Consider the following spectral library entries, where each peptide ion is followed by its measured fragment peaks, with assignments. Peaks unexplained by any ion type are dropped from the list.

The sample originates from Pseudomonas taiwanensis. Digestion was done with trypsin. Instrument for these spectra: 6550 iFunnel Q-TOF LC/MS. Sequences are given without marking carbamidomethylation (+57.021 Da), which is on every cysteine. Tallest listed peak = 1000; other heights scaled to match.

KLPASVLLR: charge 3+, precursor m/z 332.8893
70.065; 274 [imm(P)]
72.080; 1000 [imm(V)]
84.081; 284 [imm(K-NH3)]
86.096; 648 [imm(L/I)]
169.096; 70 [internal PA]
175.119; 186 [y1]
211.143; 40 [internal LP]
224.176; 43 [b2-H2O]
285.191; 39 [y5-H2O^2]
288.203; 325 [y2]
326.888; 44 [precursor-H2O^3]
369.234; 62 [y7-H2O^2]
401.286; 631 [y3]
410.272; 94 [b4]
469.312; 41 [a5]
479.297; 98 [b5-H2O]
497.307; 79 [b5]
500.351; 59 [y4]
568.384; 54 [a6]
596.375; 151 [b6]
Match confidence: probable

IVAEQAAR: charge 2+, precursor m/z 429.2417
72.081; 196 [imm(V)]
84.045; 18 [imm(E-H2O)]
86.097; 667 [imm(L/I)]
87.099; 20 [imm(L/I)+i]
173.091; 25 [internal AE-CO]
175.119; 53 [y1]
185.165; 607 [a2]
200.103; 21 [internal QA]
201.085; 35 [internal AE]
213.160; 388 [b2]
229.126; 31 [y2-NH3]
246.155; 33 [y2]
256.203; 57 [a3]
284.198; 79 [b3]
300.155; 23 [internal VAE]
317.192; 57 [y3]
323.168; 14 [y6^2]
372.698; 11 [y7^2]
400.181; 33 [internal AEQA]
445.252; 82 [y4]
556.284; 15 [y5-H2O]
574.295; 61 [y5]
645.332; 1000 [y6]
744.402; 118 [y7]
Match confidence: secure

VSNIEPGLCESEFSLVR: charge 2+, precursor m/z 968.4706
70.064; 168 [imm(P)]
72.081; 145 [imm(V)]
86.096; 169 [imm(L/I)]
175.120; 191 [y1]
283.138; 139 [b3-H2O]
301.152; 740 [b3]
315.165; 236 [internal SNI]
357.175; 115 [internal NIE]
386.238; 540 [a4]
414.231; 414 [b4]
444.207; 466 [internal SNIE]
474.301; 110 [y4]
515.281; 186 [a5]
525.264; 125 [b5-H2O]
526.246; 110 [b5-NH3]
543.277; 869 [b5]
697.339; 554 [b7]
837.459; 120 [y7]
959.969; 105 [precursor-NH3^2]
1126.516; 151 [y9]
1297.592; 164 [b12-H2O]
1375.680; 108 [y12-H2O]
1393.671; 1000 [y12]
Match confidence: secure

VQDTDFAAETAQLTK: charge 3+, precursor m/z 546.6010
72.080; 1000 [imm(V)]
74.060; 485 [y1^2]
86.095; 438 [imm(L/I)]
102.054; 875 [imm(E)]
120.080; 675 [imm(F)]
147.113; 501 [y1]
211.104; 136 [b2-NH3]
219.112; 117 [internal FA]
228.131; 327 [b2]
242.147; 173 [internal QL]
332.106; 164 [internal DTD]
361.240; 115 [y3]
364.151; 109 [internal TDF]
422.228; 277 [y8-H2O^2]
479.175; 159 [internal DTDF]
541.227; 107 [b5-H2O]
559.233; 498 [b5]
560.343; 303 [y5]
706.302; 451 [b6]
772.426; 134 [y7-H2O]
777.338; 380 [b7]
790.430; 502 [y7]
861.463; 182 [y8]
Match confidence: secure